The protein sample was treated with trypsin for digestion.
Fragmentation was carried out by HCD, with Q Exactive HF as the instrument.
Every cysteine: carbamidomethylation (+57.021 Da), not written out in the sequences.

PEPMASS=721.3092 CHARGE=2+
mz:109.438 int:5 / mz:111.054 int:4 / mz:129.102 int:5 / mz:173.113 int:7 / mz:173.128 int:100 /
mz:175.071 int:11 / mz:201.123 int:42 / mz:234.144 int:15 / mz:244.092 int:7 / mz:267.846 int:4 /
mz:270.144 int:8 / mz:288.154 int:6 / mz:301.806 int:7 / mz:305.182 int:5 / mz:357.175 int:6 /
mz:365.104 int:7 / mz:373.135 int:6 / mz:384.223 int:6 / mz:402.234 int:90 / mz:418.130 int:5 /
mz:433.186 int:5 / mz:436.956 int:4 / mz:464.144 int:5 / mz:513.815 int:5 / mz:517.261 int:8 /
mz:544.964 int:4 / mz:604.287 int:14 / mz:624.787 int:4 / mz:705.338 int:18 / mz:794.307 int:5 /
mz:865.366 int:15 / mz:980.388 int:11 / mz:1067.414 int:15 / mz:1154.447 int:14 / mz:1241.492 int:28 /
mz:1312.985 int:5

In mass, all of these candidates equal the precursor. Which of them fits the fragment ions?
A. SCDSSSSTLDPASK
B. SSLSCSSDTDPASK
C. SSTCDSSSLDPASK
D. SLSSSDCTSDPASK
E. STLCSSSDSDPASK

D, sequence SLSSSDCTSDPASK. Matched b and y fragment ions: 4 for A, 8 for B, 5 for C, 14 for D and 5 for E.

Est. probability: 0.99
Peak labels: y1-H2O = 129.102; a2 = 173.128; internal-SS = 175.071; b2 = 201.123; y2 = 234.144; b3-H2O = 270.144; b3 = 288.154; y3 = 305.182; b4-H2O = 357.175; y4-H2O = 384.223; y4 = 402.234; y8^2 = 433.186; internal-SDCT = 464.144; y5 = 517.261; y6 = 604.287; y7 = 705.338; y8 = 865.366; y9 = 980.388; y10 = 1067.414; y11 = 1154.447; y12 = 1241.492